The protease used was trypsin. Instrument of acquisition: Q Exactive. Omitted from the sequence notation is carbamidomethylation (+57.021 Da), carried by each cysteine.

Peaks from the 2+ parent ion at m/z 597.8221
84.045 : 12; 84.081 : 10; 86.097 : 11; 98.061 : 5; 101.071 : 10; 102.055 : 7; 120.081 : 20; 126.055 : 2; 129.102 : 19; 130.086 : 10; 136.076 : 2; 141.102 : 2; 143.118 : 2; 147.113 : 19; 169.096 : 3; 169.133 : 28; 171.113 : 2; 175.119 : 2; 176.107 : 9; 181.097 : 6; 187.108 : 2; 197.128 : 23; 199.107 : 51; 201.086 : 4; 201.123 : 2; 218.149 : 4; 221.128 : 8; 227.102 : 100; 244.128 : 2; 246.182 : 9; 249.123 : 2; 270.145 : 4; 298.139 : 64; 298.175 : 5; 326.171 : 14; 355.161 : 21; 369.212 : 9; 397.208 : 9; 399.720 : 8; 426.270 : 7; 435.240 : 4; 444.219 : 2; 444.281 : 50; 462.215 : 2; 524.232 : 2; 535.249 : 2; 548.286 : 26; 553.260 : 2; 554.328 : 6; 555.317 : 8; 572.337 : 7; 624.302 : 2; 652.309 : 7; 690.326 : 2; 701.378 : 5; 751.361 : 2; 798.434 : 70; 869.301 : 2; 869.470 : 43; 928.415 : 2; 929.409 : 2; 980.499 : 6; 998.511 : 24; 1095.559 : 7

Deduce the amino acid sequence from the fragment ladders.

Precursor neutral mass is 1193.630 Da (m/z 597.8221, charge state 2+).

From the C-terminus, the y series, with water plus one proton (19.018) as its origin:
y1 147.113: +128.095 = K
y2 246.182: +99.069 = V
y4 444.281: +198.099 = possibly P + T (order not shown)
y5 572.337: +128.056 = Q
y6 701.378: +129.041 = E
y7 798.434: +97.056 = P
y8 869.470: +71.036 = A
y9 998.511: +129.041 = E
y10 1095.559: +97.048 = P
The last y ion falls 99.08 short of MH+, which corresponds to V

From the N-terminus, the b series, with one proton (1.007) as its origin:
b2 197.128: +196.121 = possibly P + V (order not shown)
b3 326.171: +129.043 = E
b4 397.208: +71.037 = A
b(n) 751.361: +354.153 = an open gap

The steps fix VPEAPEQ[198.099 Da]VK, where a mass stands for residues that they leave open.

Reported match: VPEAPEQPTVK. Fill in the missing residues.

198.099 Da is PT, whose residues add up to 198.100.
Its calculated mass is 1193.629 Da, and the precursor gives 1193.630.

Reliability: 99%
What each peak is: {"147.113": "y(1) +K", "246.182": "y(2) +V", "444.281": "y(4) +PT", "572.337": "y(5) +Q", "701.378": "y(6) +E", "798.434": "y(7) +P", "399.720": "y(7)^2+", "869.470": "y(8) +A", "435.240": "y(8)^2+", "998.511": "y(9) +E", "1095.559": "y(10) +P", "548.286": "y(10)^2+", "197.128": "b(2) +VP", "326.171": "b(3) +E", "397.208": "b(4) +A", "751.361": "b(7) +PEQ", "129.102": "y(1)-18", "130.086": "y(1)-17", "426.270": "y(4)-18", "554.328": "y(5)-18", "555.317": "y(5)-17", "980.499": "y(9)-18", "169.133": "a(2)", "298.175": "a(3)", "369.212": "a(4)", "141.102": "internal AP-28", "169.096": "internal AP", "171.113": "internal PT-28", "181.097": "internal PT-18", "199.107": "internal PT", "201.086": "internal EA", "201.123": "internal TV", "227.102": "internal PE", "298.139": "internal PEA", "355.161": "internal PEQ", "524.232": "internal PEAPE", "553.260": "internal PEQPT", "84.045": "immonium E-18", "84.081": "immonium K-17", "101.071": "immonium Q", "102.055": "immonium E"}